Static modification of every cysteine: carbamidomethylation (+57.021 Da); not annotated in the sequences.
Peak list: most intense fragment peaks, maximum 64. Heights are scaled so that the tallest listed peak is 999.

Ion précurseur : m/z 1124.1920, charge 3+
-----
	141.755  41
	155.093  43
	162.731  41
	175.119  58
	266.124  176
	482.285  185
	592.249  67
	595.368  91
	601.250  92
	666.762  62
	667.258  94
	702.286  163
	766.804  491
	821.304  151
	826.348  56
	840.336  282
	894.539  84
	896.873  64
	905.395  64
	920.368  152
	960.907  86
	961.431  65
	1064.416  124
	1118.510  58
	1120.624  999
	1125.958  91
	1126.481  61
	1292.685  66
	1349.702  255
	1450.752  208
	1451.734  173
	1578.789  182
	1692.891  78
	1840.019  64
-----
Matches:
1. HQCSYLVGSHM[Dioxidation]AEFLQTGGDPEWLLGLHR: unlikely, 25%
Ion assignments: y1 at 175.12, b2 at 266.12, y4 at 482.29, y5 at 595.37, b12++ at 702.29, b13++ at 766.80, b14++ at 840.34, y7 at 894.54, b16++ at 960.91, prec-NH3+++ at 1118.51, y9 at 1120.62, b20++ at 1125.96, y11 at 1292.69, y12 at 1349.70, y13 at 1450.75, y14 at 1578.79

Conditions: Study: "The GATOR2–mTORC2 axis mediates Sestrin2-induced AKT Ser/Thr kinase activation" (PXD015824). The material is from Homo sapiens. The study asks how Sestrin2 activates AKT in liver cells and whether it acts through GATOR2 and mTORC2. HepG2 cells were transduced with adenovirus expressing GFP (control) or Flag-Sestrin2, and Flag immunoprecipitates were analysed by LC-MS/MS to identify Sestrin2 interaction partners. Sample conditions: strain: HepG2; material: cell lysate; extract: anti-Flag pull-down; time: 24 h after adenovirus. The peptides come from proteins digested with trypsin. These are HCD spectra acquired on Orbitrap Fusion.